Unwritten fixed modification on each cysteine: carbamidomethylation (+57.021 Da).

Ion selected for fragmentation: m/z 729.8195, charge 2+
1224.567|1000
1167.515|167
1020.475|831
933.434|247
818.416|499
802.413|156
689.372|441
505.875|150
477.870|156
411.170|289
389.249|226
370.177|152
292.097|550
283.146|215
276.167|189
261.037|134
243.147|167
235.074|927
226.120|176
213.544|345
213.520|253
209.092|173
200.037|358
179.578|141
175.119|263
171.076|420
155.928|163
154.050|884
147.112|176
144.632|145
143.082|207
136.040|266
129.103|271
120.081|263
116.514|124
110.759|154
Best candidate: SM(ox)GFSDEGGWLTR
Conf.: almost certain
Molecular formula: C62H91N17O22S
Calculated mass: 1457.6245 Da
Share of listed intensity explained: 52%
Fragment matches: y11 = 1224.567 | b2 = 235.074 | y9 = 1020.475 | b3 = 292.097 | y7 = 818.416 | y6 = 689.372 | b2-64 = 171.076 | imm. F = 120.081 | y1 = 175.119 | y8 = 933.434 | y3 = 389.249 | y2 = 276.167

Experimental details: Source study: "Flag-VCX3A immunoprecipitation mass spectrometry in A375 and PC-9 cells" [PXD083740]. The sample was obtained from Homo sapiens. Sample conditions: material: nuclear extract; genotype: doxycycline-inducible 3xFlag-VCX3A; extract: anti-Flag immunoprecipitate. The protease here was trypsin. Acquisition details: instrument Q Exactive HF, fragmentation HCD.